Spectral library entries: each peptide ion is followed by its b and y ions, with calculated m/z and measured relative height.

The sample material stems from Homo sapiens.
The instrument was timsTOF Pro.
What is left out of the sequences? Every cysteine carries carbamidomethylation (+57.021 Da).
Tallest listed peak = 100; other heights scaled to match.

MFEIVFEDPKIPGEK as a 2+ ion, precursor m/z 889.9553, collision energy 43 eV
BEGIN PEAKS
276.155: 16 y2
279.116: 45 b2
333.177: 6 y3
408.159: 100 b3
430.230: 100 y4
521.243: 88 b4
543.314: 20 y5
620.311: 29 b5
671.409: 9 y6
767.380: 16 b6
768.461: 86 y7
883.488: 19 y8
896.422: 7 b7
1011.449: 3 b8
1012.531: 14 y9
1159.599: 24 y10
1236.597: 11 b10
1258.668: 9 y11
1349.681: 14 b11
1371.752: 3 y12
1500.794: 12 y13
END PEAKS

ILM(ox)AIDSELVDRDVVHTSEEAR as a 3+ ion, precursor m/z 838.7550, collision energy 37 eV
BEGIN PEAKS
227.175: 59 b2
374.211: 38 b3
375.199: 41 y3
415.194: 100 y7²⁺
445.248: 39 b4
504.241: 20 y4
514.262: 33 y9²⁺
558.332: 72 b5
591.273: 47 y5
649.826: 52 y11²⁺
692.321: 55 y6
707.339: 25 y12²⁺
756.874: 19 y13²⁺
760.391: 27 b7
793.908: 39 b14²⁺
813.416: 53 y14²⁺
829.380: 54 y7
843.443: 7 b15²⁺
889.434: 37 b8
921.453: 44 y16²⁺
928.448: 7 y8
962.496: 15 b17²⁺
978.966: 58 y17²⁺
1035.509: 62 y18²⁺
1070.533: 20 b19²⁺
1071.027: 44 y19²⁺
1135.054: 36 b20²⁺
1144.545: 60 y20²⁺
1201.087: 66 y21²⁺
1216.613: 29 b11
1298.645: 33 y11
1685.878: 23 b15
END PEAKS

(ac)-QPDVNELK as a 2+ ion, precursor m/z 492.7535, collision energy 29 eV
BEGIN PEAKS
260.197: 21 y2
383.156: 75 b3
389.239: 10 y3
482.225: 81 b4
503.282: 25 y4
596.267: 45 b5
602.351: 14 y5
725.310: 100 b6
814.430: 14 y7
838.394: 12 b7
END PEAKS